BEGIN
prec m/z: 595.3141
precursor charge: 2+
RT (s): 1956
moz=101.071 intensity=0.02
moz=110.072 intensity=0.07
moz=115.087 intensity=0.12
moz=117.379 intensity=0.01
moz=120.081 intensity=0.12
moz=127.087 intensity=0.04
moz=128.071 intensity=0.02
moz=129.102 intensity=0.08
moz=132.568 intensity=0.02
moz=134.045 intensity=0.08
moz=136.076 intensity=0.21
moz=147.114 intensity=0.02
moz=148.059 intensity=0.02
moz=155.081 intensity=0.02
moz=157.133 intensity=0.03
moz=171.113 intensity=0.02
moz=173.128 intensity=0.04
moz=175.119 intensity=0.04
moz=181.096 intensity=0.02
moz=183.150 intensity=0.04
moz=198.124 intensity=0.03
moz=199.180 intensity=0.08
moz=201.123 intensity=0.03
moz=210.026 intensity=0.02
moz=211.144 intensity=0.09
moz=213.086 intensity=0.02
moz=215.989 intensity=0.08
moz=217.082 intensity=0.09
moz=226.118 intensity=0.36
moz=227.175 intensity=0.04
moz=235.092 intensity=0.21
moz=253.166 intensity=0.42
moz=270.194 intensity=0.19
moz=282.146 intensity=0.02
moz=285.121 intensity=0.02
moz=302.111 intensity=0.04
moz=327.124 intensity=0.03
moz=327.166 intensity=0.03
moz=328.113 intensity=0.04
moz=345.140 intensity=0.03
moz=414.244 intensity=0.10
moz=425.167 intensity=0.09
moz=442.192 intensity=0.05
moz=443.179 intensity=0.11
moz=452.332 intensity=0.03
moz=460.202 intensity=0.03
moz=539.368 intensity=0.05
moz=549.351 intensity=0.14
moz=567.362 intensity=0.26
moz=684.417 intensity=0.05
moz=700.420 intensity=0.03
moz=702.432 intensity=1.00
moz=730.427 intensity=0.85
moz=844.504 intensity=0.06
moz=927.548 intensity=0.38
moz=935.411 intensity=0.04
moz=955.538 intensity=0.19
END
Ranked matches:
  LRPLSYPQTD - confident
Mods: none
Molecular formula: C53H84N14O17
Calculated mass: 1188.6139 Da
Error: -0.2 ppm
Backbone bonds with an ion: 6 of 9
Cleavage: one end was not made by the enzyme
Peak labels:
  134.045 y1
  235.092 y2
  460.202 y4
  270.194 b2
  567.362 b5
  730.427 b6
  414.244 b7²⁺
  955.538 b8
  217.082 y2-H2O
  345.140 y3-H2O
  442.192 y4-H2O
  443.179 y4-NH3
  253.166 b2-NH3
  549.351 b5-H2O
  539.368 a5
  702.432 a6
  927.548 a8
  173.128 internal LS-CO
  183.150 internal PL-CO
  198.124 internal PQ-CO
  201.123 internal LS
  211.144 internal PL
  226.118 internal PQ
  327.166 internal PQT
  101.071 imm(Q)
  136.076 imm(Y)

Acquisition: The analysed material came from Mus musculus. The proteins had been digested by trypsin. For these measurements the instrument was Q Exactive HF.